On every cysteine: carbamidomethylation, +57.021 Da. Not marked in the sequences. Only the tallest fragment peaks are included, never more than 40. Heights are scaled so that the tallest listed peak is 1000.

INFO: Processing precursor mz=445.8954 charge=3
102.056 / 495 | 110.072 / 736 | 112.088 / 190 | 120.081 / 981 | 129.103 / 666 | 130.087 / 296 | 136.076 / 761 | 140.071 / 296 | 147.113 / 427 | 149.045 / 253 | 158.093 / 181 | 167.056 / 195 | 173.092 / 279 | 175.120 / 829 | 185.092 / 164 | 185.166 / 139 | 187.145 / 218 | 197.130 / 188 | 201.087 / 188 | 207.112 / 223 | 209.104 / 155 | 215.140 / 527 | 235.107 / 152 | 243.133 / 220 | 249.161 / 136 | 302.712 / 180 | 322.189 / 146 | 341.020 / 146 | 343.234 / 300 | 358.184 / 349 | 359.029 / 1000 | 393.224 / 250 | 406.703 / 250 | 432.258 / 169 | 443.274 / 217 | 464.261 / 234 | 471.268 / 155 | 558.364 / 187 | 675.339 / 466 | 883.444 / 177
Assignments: 175.120: y1 +R | 322.189: y2 +F | 393.224: y3 +A | 464.261: y4 +A | 358.184: b3 +RSN | 471.268: b4 +L | 158.093: y1-NH3 | 443.274: a4 | 102.056: imm. E | 112.088: imm. R-NH3 | 120.081: imm. F
Match: RSNLTGNEAAFR
Match confidence: very strong, 99%
Competing matches: none in contention
Modifications: none; Elemental formula: C55H90N20O19; Theoretical neutral mass: 1334.6691 Da; Error: -3.5 ppm; Protein match: Hyaluronan/mRNA-binding protein domain-containing protein (NCU00225, Q7RZY6); Stretches of unproven order: R1-N3, T5-E8

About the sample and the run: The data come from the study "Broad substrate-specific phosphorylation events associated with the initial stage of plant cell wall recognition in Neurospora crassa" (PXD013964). Organism(s): Neurospora crassa. Proteins were subjected to digestion with trypsin. Acquisition instrument: Q Exactive.